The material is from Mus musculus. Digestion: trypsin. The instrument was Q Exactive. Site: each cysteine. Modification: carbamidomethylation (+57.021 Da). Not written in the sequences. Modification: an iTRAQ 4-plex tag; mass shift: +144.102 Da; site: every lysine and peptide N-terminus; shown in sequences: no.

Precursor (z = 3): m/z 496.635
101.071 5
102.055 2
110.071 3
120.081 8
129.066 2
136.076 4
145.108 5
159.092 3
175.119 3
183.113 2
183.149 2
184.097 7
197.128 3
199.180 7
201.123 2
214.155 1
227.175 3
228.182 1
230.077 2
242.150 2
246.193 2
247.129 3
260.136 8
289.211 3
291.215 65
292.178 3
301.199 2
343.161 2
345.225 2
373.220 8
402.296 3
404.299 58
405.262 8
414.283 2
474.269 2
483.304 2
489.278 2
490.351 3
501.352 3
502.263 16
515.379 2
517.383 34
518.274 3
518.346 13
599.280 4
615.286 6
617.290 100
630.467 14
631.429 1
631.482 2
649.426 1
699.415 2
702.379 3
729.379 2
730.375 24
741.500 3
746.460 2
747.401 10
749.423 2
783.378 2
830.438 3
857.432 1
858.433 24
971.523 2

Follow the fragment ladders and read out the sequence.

A precursor at m/z 496.635 with charge 3+ means a neutral mass of 1486.883 Da.

y series, read from the C-terminus, starting from water plus a proton (19.018):
y1 291.215: +272.197 = K(+144.10)
y2 404.299: +113.084 = L/I
y3 517.383: +113.084 = L/I
y4 630.467: +113.084 = L/I
Last y -> MH+ (whole peptide): 857.42 = a gap, left open

b series (read from the N-terminus; start 1.007, a proton):
b1 260.136: +259.129 = D with the terminal +144.10
b2 373.220: +113.084 = L/I
b3 502.263: +129.043 = E
b4 617.290: +115.027 = D
b5 730.375: +113.085 = L/I
b6 858.433: +128.058 = Q
b7 971.523: +113.090 = L/I
Subtract the last b ion from the whole peptide (MH+, less water): 498.36 = a gap, left open

So the match is DLEDLQILIK, and its mass works out to 1486.885 Da. The steps do not tell L from I, so the letters chosen there are not shown by the ladders.

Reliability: almost certain
Peak identities:
101.071	imm(Q)
102.055	imm(E)
145.108	whole tag
199.180	internal IL-CO
214.155	internal LQ-CO
227.175	internal IL
242.150	internal LQ
260.136	b1
291.215	y1
345.225	a2
373.220	b2
404.299	y2
474.269	a3
502.263	b3
517.383	y3
599.280	b4-H2O
617.290	b4
630.467	y4
702.379	a5
730.375	b5
741.500	y5-NH3
830.438	a6
858.433	b6
971.523	b7